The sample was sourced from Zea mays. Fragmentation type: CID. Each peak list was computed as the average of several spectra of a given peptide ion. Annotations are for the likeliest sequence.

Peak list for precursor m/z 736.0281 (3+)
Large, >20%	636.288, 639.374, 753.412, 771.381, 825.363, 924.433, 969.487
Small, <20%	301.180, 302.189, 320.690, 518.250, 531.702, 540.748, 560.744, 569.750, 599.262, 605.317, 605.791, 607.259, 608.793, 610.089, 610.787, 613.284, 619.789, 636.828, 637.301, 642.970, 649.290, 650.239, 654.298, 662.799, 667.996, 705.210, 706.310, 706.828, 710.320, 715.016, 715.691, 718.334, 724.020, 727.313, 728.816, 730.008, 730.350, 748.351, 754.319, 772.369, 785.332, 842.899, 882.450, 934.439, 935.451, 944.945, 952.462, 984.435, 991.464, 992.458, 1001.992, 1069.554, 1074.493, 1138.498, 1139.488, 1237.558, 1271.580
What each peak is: y3 +GPK (301.180) | y6 +PLQ (639.374) | y7 +N (753.412) | y8 +E (882.450) | y9 +S (969.487) | y13++ (718.334) | b7 (771.381) | b8 +Y (934.439) | b9 +G (991.464) | b10 +M(+15.99) (1138.498) | b10++ (569.750) | b11 +V (1237.558) | b12++ +S (662.799) | b13++ +E (727.313) | y9-NH3 (952.462) | b6-H2O (654.298) | b10-CH4SO (1074.493) | b10-H2O++ (560.744) | b11-NH3++ (610.787) | b17-NH3++ (944.945) | prec-H2O+++ (730.008) | prec-NH3+++ (730.350) | b10 isotope (1139.488)
Interpretation: LKEGDEVYGM(+15.99)VSENPLQGPK (probable, 90%)
Modifications: oxidation on M10
Chemical formula: C95H152N24O34S
Matched intensity: 42%
Cleavages seen: 9 of 19